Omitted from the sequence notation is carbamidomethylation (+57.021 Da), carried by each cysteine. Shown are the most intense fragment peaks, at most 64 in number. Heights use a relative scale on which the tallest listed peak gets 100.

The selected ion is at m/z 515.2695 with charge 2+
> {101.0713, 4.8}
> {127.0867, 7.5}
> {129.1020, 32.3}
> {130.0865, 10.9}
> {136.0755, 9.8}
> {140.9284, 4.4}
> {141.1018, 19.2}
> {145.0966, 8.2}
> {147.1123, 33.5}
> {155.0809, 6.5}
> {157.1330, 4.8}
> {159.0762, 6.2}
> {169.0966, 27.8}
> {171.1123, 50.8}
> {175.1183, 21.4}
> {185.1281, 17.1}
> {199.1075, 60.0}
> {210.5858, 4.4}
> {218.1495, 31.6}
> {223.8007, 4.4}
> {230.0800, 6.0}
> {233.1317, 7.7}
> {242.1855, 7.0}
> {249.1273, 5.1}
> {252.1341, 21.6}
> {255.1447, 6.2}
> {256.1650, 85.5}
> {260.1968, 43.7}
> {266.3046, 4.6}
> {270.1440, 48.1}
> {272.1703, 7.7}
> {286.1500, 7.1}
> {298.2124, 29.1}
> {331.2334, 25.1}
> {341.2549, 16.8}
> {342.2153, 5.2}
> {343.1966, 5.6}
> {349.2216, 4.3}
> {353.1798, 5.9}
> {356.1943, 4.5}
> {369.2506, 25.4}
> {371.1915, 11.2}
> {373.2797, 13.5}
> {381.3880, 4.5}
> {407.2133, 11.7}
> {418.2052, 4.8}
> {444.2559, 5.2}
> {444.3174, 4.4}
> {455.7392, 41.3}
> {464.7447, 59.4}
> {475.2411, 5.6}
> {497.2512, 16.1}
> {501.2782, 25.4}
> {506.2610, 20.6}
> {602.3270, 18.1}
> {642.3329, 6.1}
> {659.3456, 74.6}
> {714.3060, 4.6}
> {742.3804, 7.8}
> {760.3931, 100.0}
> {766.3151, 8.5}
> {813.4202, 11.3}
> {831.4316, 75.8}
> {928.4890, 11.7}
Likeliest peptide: TPATGTGATPR (99%)
Calculated monoisotopic mass: 1028.5251 Da | Mass error: -0.6 ppm | Share of listed intensity explained: 59% | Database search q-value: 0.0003
Fragment matches:
internal PA-CO: 141.10
internal TG: 159.08
internal PA: 169.10
a2: 171.11
y1: 175.12
b2: 199.11
b3-H2O: 252.13
y2-NH3: 255.14
b3: 270.14
y2: 272.17
a4: 343.20
b4-H2O: 353.18
y3-NH3: 356.19
b4: 371.19
y9-H2O(2+): 407.21
y4: 444.26
y10-H2O(2+): 455.74
y10(2+): 464.74
y5: 501.28
p-H2O(2+): 506.26
y6: 602.33
y7: 659.35
y8-H2O: 742.38
y8: 760.39
y9-H2O: 813.42
y9: 831.43
y10: 928.49

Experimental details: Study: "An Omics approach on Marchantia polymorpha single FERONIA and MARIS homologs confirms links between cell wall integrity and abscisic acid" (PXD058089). Taxonomy: Marchantia polymorpha. The sample: run type: fraction series; material: thallus with rhizoids; pooled conditions: Tak-1, Tak-2, Mpfer-1, Mpmri-1; extract: strong cation exchange fractionation; fraction: SCX fraction 5. Digestion was done with trypsin. Mass spectrometer Q Exactive Plus, fragmentation HCD.